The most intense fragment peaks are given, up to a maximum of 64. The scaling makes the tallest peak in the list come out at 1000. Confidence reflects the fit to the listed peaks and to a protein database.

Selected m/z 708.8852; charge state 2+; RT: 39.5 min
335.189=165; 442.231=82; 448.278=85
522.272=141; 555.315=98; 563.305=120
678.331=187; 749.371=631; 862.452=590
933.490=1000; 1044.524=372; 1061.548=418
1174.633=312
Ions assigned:
335.189  y3
448.278  y4
563.305  y5
678.331  y6
749.371  y7
862.452  y8
933.490  y9
1061.548  y10
1174.633  y11
555.315  b5
1044.524  y10-NH3
522.272  y10-H2O 2+
442.231  internal-EIQA
Putative IDs:
- LEIQAIADDITSK	99%
Calculated mass: 1415.7508 Da
Cleavages seen: 9 of 12
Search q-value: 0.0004
Protein match: Cytochrome b6 (petB, P56773)
Position in protein: 12-24
Protein's organism: Arabidopsis thaliana
Residues whose order the peaks leave open: L1-E2, T11-K13

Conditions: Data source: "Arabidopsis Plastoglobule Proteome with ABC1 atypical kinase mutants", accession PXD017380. Species: Arabidopsis thaliana. Digestion enzyme: trypsin. MS used: Q Exactive.